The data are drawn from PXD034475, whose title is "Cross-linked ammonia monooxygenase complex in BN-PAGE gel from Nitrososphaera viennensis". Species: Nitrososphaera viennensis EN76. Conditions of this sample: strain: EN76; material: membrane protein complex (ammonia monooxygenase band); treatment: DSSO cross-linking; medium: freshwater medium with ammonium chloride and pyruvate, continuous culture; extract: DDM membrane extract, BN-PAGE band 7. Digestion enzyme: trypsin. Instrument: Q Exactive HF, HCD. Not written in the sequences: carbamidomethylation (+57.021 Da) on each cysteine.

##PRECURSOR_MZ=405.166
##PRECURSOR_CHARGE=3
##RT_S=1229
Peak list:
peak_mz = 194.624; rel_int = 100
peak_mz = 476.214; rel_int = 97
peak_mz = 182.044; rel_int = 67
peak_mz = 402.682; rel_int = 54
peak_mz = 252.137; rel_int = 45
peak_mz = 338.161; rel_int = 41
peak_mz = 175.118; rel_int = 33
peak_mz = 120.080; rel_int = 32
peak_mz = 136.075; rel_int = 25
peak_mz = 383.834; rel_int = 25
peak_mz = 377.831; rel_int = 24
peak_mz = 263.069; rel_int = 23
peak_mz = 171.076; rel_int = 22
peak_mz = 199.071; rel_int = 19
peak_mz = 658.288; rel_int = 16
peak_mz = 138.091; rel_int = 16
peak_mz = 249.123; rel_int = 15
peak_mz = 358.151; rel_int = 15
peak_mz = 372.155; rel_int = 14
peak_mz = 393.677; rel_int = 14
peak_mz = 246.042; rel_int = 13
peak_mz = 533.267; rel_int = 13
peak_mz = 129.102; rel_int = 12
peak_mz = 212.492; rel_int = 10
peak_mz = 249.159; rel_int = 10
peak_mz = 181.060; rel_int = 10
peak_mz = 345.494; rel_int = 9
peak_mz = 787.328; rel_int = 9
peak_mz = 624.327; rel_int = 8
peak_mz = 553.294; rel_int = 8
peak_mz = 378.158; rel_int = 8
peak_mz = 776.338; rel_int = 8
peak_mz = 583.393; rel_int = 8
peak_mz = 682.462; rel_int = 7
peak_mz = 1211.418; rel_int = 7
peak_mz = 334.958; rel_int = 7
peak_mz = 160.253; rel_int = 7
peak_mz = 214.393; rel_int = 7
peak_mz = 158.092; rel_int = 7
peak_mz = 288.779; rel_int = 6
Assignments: 175.118 y1 +R; 194.624 y3^2 +GR; 252.137 y4^2 +D; 338.161 y6^2 +GD; 402.682 y7^2 +E; 476.214 y8^2 +F; 263.069 b2 +DM(ox); 158.092 y1-NH3; 658.288 y6-NH3; 787.328 y7-NH3; 393.677 y7-H2O^2; 199.071 b2-CH4SO; 383.834 prec-CH4SO^3; 120.080 imm F
Rank 1: DM(ox)FEGDDGRR (99%)
Monoisotopic mass: 1212.4830 Da
Share of listed intensity explained: 59%
Cleavages seen: 6 of 9
Species: Nitrososphaera viennensis
Order not shown by the fragments: D1-M2, G5-D6, G8-R9